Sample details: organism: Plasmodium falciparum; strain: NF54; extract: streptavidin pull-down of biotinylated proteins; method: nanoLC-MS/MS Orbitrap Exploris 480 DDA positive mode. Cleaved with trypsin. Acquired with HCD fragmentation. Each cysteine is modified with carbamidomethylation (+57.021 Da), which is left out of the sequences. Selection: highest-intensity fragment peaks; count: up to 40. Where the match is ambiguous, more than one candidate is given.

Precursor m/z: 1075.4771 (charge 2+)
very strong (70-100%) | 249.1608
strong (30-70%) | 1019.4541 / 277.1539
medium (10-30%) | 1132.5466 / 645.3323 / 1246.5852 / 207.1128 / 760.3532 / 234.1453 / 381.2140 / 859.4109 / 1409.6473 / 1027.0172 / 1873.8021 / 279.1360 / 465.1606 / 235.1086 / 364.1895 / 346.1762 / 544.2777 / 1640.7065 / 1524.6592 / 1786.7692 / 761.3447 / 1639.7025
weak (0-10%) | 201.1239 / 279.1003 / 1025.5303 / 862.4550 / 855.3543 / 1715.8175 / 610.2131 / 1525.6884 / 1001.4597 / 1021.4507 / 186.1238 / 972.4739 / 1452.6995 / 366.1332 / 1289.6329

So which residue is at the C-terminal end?
K (lysine).

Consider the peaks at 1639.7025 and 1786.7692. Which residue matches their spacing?
Taking the difference yields 147.0667, in agreement with phenylalanine (F), residue mass 147.0684.

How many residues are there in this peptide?
The peptide is 17 residues long.

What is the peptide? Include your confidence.
YISFDDYNLCVDTYFSK
How sure: confident, 99%
Alternatives: -

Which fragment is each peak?
249.16	a2
1019.45	y8
277.15	b2
1132.55	y9
645.33	y5
1246.59	y10
207.11	internal SF-CO
760.35	y6
234.15	y2
381.21	y3
1409.65	y11
1873.80	y15
465.16	internal SFDD
235.11	internal SF
364.19	b3
346.18	b3-H2O
544.28	y4
1640.71	y13+i
1524.66	y12
1786.77	y14
1639.70	y13
201.12	internal IS
279.10	internal DY